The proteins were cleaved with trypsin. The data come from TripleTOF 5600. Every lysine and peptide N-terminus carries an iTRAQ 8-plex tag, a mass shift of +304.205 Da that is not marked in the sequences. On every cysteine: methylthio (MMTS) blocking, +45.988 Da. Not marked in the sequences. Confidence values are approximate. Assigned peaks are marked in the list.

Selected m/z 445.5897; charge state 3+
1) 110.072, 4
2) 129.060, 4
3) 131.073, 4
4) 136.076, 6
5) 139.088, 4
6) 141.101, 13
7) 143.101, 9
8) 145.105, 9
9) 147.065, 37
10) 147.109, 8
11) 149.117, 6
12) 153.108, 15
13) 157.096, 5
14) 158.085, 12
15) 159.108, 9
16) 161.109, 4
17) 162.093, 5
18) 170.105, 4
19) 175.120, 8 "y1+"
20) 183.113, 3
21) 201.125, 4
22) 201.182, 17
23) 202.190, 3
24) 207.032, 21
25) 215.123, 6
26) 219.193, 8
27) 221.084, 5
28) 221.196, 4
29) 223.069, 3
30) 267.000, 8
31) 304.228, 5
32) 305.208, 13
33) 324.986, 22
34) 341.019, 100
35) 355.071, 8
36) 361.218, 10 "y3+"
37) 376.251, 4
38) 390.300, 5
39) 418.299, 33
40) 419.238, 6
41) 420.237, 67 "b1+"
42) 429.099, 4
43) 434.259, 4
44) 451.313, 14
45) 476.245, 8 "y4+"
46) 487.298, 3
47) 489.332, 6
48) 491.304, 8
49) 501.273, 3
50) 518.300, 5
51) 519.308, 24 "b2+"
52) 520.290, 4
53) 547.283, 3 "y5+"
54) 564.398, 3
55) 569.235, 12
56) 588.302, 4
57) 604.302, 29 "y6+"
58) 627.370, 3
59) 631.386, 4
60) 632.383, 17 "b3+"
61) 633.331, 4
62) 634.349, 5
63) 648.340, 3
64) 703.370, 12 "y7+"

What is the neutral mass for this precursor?
1333.747 Da, i.e. (m/z − 1.00728) × 3.

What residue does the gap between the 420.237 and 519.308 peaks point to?
gap=99.071; residue=valine (V); residue mass=99.068

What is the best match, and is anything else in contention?
DVLVGADSVR
Confidence: secure, 99%

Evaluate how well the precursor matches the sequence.
The calculated m/z equals 445.5909; accordingly, the error equals -2.7 ppm.